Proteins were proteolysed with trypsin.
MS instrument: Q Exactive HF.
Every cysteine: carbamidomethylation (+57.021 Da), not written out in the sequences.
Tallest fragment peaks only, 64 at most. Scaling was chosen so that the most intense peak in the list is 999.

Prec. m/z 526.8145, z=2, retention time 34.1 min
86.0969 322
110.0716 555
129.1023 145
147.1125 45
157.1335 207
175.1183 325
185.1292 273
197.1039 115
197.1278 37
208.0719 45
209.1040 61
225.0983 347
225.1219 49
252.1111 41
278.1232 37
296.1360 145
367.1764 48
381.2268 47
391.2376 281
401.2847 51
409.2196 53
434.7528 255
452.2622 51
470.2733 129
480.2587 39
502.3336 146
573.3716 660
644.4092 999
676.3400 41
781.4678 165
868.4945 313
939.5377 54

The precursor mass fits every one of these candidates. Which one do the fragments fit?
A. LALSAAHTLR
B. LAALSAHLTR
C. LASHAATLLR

Which one? C, LASHAATLLR. Ion types: b and y; matched: 6 for A, 6 for B and 14 for C.

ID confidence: very strong
Assignments:
175.1183  y1 +R
401.2847  y3 +LL
502.3336  y4 +T
573.3716  y5 +A
644.4092  y6 +A
781.4678  y7 +H
391.2376  y7(2+)
868.4945  y8 +S
434.7528  y8(2+)
939.5377  y9 +A
470.2733  y9(2+)
185.1292  b2 +LA
409.2196  b4 +SH
480.2587  b5 +A
157.1335  a2
381.2268  a4
452.2622  a5
197.1039  internal SH-28
209.1040  internal HA
225.0983  internal SH
278.1232  internal ASH-18
296.1360  internal ASH
86.0969  immonium L/I
110.0716  immonium H